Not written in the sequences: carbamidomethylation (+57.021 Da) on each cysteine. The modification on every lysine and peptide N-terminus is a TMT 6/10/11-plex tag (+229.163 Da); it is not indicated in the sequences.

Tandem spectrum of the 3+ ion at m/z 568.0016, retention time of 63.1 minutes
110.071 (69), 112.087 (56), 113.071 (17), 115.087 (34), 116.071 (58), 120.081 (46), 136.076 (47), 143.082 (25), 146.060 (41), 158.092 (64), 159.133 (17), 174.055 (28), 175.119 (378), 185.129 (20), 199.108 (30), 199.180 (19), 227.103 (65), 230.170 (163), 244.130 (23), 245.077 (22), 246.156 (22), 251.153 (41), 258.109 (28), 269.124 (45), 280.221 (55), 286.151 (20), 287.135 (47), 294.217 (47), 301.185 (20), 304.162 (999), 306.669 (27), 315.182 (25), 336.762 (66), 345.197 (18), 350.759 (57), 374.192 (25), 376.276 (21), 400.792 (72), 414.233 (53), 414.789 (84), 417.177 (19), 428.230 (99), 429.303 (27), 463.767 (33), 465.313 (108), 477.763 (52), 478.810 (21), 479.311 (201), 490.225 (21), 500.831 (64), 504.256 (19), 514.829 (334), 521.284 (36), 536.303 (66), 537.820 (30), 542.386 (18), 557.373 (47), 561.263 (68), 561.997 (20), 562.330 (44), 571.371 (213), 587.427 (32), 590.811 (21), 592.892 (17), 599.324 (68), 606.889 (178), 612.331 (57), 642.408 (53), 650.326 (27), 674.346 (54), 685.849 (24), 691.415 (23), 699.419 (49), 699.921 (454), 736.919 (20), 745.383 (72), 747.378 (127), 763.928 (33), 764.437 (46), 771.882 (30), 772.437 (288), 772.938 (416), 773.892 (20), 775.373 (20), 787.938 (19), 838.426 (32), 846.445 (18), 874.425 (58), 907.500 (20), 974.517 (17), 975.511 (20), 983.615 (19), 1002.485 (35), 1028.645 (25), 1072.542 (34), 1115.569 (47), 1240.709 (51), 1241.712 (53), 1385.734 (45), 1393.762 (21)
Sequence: KLQEAIAADER (99%)
Modifications: only the fixed ones | Formula: C68[13C]8H130N18[15N]2O23 | Calculated mass: 1700.9827 Da | Explained intensity: 56% | Backbone bonds with an ion: 10 of 10 | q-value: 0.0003 | Measured neutral mass: 1700.983 Da | Order not shown by the fragments: none
Matched peaks:
ion	m/z
imm(R-NH3)	112.087
internal AA-CO	115.087
internal AA	143.082
y1-NH3+	158.092
y1+	175.119
internal AI	185.129
tag ion	230.170
internal DE	245.077
internal QE	258.109
y2-H2O+	286.151
y2-NH3+	287.135
b1++	294.217
y2+	304.162
b2++	350.759
b3++	414.789
b4++	479.311
y4+	490.225
b5++	514.829
y5+	561.263
p-H2O+++	561.997
p-NH3+++	562.330
b6++	571.371
b1+	587.427
b7++	606.889
b8++	642.408
y6+	674.346
b9-NH3++	691.415
b9++	699.921
y7+	745.383
b10++	764.437
y8+	874.425
y9+	1002.485
b5+	1028.645
y10+	1115.569

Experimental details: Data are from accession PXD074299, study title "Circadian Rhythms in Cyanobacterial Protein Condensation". Sampled organism(s): Synechococcus elongatus PCC 7942 = FACHB-805. Sample details: strain: PCC 7942; time: dawn; extract: insoluble pellet fraction. The protease used was trypsin. The instrument was Orbitrap Fusion Lumos, and the fragmentation method was HCD.